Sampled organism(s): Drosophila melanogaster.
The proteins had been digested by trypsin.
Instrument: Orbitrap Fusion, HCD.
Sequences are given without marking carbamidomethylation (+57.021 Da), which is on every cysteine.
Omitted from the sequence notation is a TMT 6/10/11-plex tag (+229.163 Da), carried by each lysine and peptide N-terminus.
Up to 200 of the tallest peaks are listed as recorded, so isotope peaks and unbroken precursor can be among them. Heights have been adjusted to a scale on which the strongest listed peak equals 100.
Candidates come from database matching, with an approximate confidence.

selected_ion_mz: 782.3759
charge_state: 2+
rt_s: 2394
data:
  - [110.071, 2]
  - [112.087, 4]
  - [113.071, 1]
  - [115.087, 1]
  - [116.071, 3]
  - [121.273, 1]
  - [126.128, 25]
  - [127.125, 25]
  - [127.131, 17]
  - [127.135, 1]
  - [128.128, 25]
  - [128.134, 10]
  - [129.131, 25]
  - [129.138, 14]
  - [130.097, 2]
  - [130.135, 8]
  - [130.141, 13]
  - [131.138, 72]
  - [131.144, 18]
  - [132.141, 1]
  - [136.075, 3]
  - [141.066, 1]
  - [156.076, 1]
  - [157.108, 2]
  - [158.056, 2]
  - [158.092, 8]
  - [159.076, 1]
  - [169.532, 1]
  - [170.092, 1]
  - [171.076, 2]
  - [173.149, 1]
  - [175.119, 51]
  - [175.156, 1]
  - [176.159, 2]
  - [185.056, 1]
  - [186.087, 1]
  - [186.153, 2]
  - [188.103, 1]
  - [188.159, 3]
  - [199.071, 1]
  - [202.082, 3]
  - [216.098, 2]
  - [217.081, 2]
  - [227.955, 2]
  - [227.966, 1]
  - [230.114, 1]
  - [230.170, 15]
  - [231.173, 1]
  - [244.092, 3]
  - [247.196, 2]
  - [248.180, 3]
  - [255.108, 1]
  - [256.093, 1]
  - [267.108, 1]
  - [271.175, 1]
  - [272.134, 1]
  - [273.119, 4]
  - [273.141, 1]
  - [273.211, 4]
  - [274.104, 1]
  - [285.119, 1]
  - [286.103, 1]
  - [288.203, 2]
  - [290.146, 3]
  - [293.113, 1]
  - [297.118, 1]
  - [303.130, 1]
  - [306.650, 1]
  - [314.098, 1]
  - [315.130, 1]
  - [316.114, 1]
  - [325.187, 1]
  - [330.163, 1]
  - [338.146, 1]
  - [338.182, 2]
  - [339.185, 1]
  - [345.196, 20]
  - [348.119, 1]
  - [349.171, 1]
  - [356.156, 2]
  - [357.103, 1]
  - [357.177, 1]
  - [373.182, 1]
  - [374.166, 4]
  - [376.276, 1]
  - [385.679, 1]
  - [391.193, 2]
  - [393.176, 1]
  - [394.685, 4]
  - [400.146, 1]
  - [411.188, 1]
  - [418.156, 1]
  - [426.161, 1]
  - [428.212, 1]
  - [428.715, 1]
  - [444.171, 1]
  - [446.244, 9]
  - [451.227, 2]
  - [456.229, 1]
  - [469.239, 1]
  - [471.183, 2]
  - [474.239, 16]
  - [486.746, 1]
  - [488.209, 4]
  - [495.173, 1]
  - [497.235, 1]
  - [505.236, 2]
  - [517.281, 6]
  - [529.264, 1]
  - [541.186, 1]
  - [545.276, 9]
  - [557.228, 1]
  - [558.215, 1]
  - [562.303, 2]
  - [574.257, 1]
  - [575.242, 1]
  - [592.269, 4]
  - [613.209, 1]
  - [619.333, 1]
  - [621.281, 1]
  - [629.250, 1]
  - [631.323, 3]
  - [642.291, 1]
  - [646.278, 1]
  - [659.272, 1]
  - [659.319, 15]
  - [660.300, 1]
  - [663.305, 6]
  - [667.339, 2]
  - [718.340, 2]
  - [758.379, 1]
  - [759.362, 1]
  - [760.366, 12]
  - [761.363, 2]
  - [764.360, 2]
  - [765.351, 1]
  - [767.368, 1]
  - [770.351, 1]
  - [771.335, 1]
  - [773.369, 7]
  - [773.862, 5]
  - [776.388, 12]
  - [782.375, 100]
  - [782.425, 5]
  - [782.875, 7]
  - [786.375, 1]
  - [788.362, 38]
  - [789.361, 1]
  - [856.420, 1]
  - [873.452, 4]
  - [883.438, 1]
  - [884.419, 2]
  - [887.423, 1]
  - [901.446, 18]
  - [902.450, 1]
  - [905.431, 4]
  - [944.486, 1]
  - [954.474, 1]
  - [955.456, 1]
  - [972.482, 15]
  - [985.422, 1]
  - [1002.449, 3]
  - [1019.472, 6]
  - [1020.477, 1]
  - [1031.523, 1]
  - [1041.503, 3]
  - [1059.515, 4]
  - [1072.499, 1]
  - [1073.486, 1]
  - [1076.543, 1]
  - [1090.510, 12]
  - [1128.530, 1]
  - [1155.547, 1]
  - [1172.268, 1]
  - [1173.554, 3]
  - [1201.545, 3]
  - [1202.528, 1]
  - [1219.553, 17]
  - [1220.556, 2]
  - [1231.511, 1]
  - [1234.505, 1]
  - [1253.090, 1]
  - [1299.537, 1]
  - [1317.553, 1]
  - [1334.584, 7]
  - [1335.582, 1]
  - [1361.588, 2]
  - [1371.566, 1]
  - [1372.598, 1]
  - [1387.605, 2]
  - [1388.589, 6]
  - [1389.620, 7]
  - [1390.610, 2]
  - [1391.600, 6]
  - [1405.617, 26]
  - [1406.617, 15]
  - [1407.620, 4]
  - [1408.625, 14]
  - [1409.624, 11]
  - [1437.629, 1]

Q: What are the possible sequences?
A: DEANELASNTDR
Assignment confidence: secure, 99%

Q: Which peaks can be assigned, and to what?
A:
parent++	782.38
reporter	131.14
y_1	175.12
b_5	788.36
reporter	128.13
reporter	127.13
reporter	129.13
reporter	126.13
b_1	345.20
b_6	901.45
reporter	131.14
reporter	127.13
y_11	1219.55
b_2	474.24
whole tag	230.17
b_4	659.32
b_7	972.48
reporter	129.14
reporter	130.14
a_5	760.37
y_7	776.39
y_10	1090.51
reporter	128.13
a_2	446.24
b_3	545.28
reporter	130.14
y_1-NH3	158.09
parent-H2O++	773.37
b_11	1389.62
parent++ iso1	782.88
y_9	1019.47
y_6	663.31
a_3	517.28
parent-NH3++	773.86
R-NH3 immonium	112.09
y_3-NH3	374.17
y_2-NH3	273.12
y_8	905.43
b_8	1059.52
a_6	873.45
y_4-NH3	488.21
y_5	592.27
y_11-H2O	1201.55
b_9	1173.55
b_8-H2O	1041.50
y_9-NH3	1002.45
y_2	290.15
SN internal	202.08
NE internal	244.09
a_4	631.32
NT internal	216.10
y_3	391.19
y_11 iso1	1220.56
b_6-NH3	884.42
TD internal	217.08
y_1-H2O	157.11
y_4	505.24
a_5 iso1	761.36
y_3-H2O	373.18
y_11-NH3	1202.53
SNTD internal	418.16
a_7	944.49
y_6-NH3	646.28
TD-H2O internal	199.07
b_7-NH3	955.46
EAN internal	315.13
AS internal	159.08
y_5-NH3	575.24
a_8	1031.52
y_10-H2O	1072.50
y_7-NH3	759.36
b_11-NH3	1372.60
EANE internal	444.17
y_8-H2O	887.42
SNT-H2O internal	285.12
b_5 iso1	789.36
ANEL internal	428.21
SNT internal	303.13
b_7-H2O	954.47
reporter iso1	132.14
b_5-H2O	770.35
NT-CO internal	188.10
y_7-H2O	758.38
y_10-NH3	1073.49
y_5-H2O	574.26
AN internal	186.09
b_9-H2O	1155.55
EAN-H2O internal	297.12
b_5-NH3	771.34
NEL internal	357.18
b_6-H2O	883.44
b_2-H2O	456.23
AS-H2O internal	141.07
reporter	127.14
y_9 iso1	1020.48
whole tag iso1	231.17
y_2-H2O	272.13
b_4-NH3	642.29
b_6 iso1	902.45

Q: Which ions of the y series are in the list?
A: y1, y2, y3, y4, y5, y6, y7, y8, y9, y10 and y11.

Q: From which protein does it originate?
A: Laminin subunit beta-1 (LanB1, P11046), residues 1347 to 1358.

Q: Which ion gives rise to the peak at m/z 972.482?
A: The peak at m/z 972.482 is the ion b_7, which here means the first 7 residues (DEANELA), charge 1+.

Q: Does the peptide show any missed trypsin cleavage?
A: It has none.